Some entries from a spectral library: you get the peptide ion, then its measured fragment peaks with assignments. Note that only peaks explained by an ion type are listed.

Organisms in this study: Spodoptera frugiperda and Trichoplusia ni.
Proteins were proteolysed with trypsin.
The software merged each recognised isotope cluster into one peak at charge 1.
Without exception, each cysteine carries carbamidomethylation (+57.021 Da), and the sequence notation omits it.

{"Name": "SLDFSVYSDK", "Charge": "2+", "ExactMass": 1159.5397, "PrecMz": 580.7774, "mass_to_charge": [120.081,129.102,147.113,173.129,201.124,316.152,349.173,512.238,698.335,845.405,960.433], "relInt": [6,7,3,70,25,15,13,14,20,23,100], "label": ["imm(F)","y1-18","y1","a2","b2","b3","y3","y4","y6","y7","y8"]}
Reliability: 99%

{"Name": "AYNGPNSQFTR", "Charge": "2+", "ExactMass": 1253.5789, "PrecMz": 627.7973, "mass_to_charge": [136.076,175.118,207.113,276.167,638.328,849.432,906.444,1003.455,1020.500], "relInt": [91,22,91,19,23,32,100,35,62], "label": ["imm(Y)","y1","a2","y2","y5","y7","y8","y9-17","y9"]}
Reliability: 99%

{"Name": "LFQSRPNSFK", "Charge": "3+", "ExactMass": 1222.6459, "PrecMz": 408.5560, "mass_to_charge": [120.081,129.103,130.087,147.113,233.165,294.182,418.225,473.255,592.313,835.446,946.477,963.503,1110.575], "relInt": [100,27,20,26,37,15,13,12,15,26,45,37,56], "label": ["imm(F)","y1-18","y1-17","y1","a2","y2","y7^2","y8-18^2","y5","y7","y8-17","y8","y9"]}
Reliability: 99%

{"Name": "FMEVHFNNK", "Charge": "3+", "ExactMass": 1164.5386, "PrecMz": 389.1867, "mass_to_charge": [120.081,129.103,130.086,147.113,209.142,233.096,237.135,244.130,251.123,257.140,261.092,261.157,262.118,285.136,348.166,358.172,366.178,375.200,384.202,435.219,497.222,505.243,509.745,522.268,642.301,659.327,758.394,887.439], "relInt": [100,16,5,9,1,14,5,2,10,2,14,5,4,6,8,2,7,9,2,4,2,2,3,18,2,34,10,2], "label": ["imm(F)","y1-18","y1-17","y1","VH-28 internal","ME-28 internal","VH internal","y2-17","a2","HF-28 internal","ME internal","y2","FN internal","HF internal","EVH-18 internal","y3-17","EVH internal","y3","VHF internal","y7-18^2","MEVH internal","y4-17","y8^2","y4","y5-17","y5","y6","y7"]}
Reliability: 99%